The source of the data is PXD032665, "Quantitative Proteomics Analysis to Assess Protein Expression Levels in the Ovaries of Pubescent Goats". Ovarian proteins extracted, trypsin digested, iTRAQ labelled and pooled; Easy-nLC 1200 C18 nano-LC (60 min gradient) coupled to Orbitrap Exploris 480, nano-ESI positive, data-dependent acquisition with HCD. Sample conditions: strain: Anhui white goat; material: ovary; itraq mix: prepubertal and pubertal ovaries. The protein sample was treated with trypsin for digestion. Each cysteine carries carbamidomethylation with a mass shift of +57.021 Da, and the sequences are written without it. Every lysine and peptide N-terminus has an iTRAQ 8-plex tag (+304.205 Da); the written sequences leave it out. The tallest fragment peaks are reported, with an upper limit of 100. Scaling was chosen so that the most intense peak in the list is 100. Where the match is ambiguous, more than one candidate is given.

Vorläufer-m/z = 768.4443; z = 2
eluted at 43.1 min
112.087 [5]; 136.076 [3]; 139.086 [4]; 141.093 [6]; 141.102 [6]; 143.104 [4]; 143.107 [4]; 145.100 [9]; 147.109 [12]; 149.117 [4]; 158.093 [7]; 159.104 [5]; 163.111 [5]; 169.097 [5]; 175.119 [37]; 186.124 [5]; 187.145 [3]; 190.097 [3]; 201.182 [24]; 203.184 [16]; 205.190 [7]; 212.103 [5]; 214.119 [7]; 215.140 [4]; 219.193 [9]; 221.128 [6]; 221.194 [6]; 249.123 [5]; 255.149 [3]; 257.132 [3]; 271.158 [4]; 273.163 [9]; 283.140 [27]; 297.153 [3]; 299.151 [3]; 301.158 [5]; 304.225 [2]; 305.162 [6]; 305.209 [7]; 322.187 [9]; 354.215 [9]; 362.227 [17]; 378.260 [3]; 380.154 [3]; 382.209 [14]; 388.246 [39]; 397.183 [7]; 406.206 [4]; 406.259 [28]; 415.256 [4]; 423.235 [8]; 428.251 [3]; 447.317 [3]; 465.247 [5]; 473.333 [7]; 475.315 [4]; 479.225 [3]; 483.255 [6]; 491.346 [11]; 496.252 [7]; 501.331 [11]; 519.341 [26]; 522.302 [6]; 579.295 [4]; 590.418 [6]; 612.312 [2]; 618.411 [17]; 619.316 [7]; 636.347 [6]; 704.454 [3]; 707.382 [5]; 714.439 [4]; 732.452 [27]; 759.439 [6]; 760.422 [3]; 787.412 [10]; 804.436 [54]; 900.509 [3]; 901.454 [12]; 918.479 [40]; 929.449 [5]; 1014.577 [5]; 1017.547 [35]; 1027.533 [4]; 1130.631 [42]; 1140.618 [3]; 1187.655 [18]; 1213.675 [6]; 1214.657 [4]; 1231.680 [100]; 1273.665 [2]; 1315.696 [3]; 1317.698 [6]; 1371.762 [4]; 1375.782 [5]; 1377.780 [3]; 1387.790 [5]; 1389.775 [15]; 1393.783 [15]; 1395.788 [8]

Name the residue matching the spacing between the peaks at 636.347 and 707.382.
Peak-to-peak difference 71.035; matches alanine (A), residue mass 71.037.

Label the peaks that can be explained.
R-NH3 immonium (112.087), internal PA-CO (141.102), y1-NH3 (158.093), internal PA (169.097), y1 (175.119), internal VN-CO (186.124), internal NP (212.103), internal VN (214.119), internal TF-CO (221.128), internal TF (249.123), internal NPA (283.140), y2-NH3 (305.162), y2 (322.187), internal VNPA (382.209), internal NPAN (397.183), y3-NH3 (406.206), b1 (406.259), y3 (423.235), internal PANVT (483.255), a2 (491.346), b2-H2O (501.331), b2 (519.341), y4 (522.302), a3 (590.418), b3 (618.411), y5-NH3 (619.316), y5 (636.347), y6 (707.382), b4-H2O (714.439), b4 (732.452), parent-H2O²⁺ (759.439), y7-NH3 (787.412), y7 (804.436), y8-NH3 (901.454), y8 (918.479), y9 (1017.547), y10 (1130.631)

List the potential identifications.
TLVNPANVTFR - 99%

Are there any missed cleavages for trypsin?
None were missed.

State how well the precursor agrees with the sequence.
From the calculated m/z, 768.4460, an error of -2.2 ppm follows.